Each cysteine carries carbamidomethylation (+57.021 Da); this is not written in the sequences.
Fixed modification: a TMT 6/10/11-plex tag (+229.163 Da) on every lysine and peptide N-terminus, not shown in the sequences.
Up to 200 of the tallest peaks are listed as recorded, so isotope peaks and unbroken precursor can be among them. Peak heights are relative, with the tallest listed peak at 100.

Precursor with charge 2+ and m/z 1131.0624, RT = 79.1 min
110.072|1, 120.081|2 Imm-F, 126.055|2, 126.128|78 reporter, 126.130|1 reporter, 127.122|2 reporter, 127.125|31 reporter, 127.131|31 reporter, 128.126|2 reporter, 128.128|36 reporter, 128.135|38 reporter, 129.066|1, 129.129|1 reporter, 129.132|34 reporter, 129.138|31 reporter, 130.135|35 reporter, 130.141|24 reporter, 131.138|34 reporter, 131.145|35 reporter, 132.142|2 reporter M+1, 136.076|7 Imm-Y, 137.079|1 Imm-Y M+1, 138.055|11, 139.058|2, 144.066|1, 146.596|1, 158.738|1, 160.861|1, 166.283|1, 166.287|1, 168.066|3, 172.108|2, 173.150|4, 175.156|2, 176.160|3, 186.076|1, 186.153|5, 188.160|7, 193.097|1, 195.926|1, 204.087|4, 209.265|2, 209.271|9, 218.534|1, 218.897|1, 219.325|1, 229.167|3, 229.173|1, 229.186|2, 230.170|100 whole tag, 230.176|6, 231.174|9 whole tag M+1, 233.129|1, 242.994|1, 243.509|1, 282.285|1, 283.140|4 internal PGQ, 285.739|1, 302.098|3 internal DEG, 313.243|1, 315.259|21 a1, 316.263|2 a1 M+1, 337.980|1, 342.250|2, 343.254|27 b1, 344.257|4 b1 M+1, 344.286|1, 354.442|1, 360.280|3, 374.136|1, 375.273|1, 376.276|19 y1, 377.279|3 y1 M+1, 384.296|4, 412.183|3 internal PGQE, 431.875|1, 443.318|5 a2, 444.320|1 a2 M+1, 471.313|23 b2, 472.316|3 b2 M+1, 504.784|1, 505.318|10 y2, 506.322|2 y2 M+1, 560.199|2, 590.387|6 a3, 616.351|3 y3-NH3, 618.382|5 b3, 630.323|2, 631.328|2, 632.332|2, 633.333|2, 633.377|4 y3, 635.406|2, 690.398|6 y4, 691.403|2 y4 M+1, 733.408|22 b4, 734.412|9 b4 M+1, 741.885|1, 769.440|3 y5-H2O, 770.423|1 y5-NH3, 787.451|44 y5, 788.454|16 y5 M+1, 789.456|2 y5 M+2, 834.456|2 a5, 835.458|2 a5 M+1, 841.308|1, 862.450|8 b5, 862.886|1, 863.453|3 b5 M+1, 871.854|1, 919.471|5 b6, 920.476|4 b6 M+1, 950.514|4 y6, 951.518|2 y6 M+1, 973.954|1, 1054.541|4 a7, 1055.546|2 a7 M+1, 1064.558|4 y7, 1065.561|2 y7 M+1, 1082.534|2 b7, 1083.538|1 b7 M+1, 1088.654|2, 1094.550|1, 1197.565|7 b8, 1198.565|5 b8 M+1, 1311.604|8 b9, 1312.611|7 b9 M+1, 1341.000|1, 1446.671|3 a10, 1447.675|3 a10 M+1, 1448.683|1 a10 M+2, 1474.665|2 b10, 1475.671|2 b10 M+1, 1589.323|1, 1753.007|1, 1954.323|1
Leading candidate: IQFDEGYDNYPGQEK
Assignment confidence: very strong, 99%
Close rivals: none found
Modified residues: only the fixed ones; Chemical formula: C96[13C]8H151N21[15N]2O33; Monoisotopic mass: 2260.1054 Da; Precursor error: +2.2 ppm; Bonds covered: 14 of 14; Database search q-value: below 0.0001; From protein: Small ribosomal subunit protein mS31 (MRPS31, Q92665); Protein positions: 226-240; Organism: Homo sapiens; Neutral mass: 2260.110 Da

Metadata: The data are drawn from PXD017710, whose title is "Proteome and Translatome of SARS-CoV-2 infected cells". The sample was obtained from Homo sapiens. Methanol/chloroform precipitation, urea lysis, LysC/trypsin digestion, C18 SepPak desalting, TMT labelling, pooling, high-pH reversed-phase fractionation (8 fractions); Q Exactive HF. Recorded for this sample: run type: fraction series; material: cells; fraction: 3. Protease: trypsin. Instrument: Q Exactive HF (fragmentation by HCD).